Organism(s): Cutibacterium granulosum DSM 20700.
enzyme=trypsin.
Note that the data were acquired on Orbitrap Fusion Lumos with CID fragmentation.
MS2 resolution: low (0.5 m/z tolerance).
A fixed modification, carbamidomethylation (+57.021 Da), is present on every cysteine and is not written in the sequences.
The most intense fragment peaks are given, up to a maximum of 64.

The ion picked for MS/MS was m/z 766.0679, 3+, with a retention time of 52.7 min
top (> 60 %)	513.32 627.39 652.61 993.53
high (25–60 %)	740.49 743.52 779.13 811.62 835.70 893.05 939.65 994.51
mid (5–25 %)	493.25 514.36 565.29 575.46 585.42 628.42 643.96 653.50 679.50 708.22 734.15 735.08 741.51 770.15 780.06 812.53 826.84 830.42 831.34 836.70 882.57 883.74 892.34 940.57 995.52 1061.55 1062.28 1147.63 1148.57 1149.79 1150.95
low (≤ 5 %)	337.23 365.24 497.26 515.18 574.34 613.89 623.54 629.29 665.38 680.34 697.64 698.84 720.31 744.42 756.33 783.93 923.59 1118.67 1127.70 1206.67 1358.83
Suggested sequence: TGGHAYGSVYPGPIGAALNPQLR
Probability correct: 0.99
Other candidates: none
Mods: none
Formula: C103H158N30O30
Calculated mass: 2295.1760 Da
Precursor error: +2.5 ppm
Matched intensity: 78%
Cleavages seen: 10 of 22
Measured neutral mass: 2295.182 Da
Assignments: 513.32 (y4) | 627.39 (y5 +N) | 740.49 (y6 +L) | 811.62 (y7 +A) | 882.57 (y8 +A) | 939.65 (y9 +G) | 575.46 (y11++ +PI) | 1206.67 (y12 +G) | 652.61 (y13++ +P) | 734.15 (y14++ +Y) | 830.42 (b9) | 993.53 (b10 +Y) | 497.26 (b10++) | 1147.63 (b12 +PG) | 574.34 (b12++) | 679.50 (b14++ +PI) | 708.22 (b15++ +G) | 743.52 (b16++ +A) | 779.13 (b17++ +A) | 835.70 (b18++ +L) | 892.34 (b19++ +N) | 565.29 (b12-H2O++) | 613.89 (b13-H2O++) | 883.74 (b19-H2O++) | 514.36 (y4 isotope) | 628.42 (y5 isotope) | 741.51 (y6 isotope) | 812.53 (y7 isotope) | 940.57 (y9 isotope) | 994.51 (b10 isotope) | 1148.57 (b12 isotope)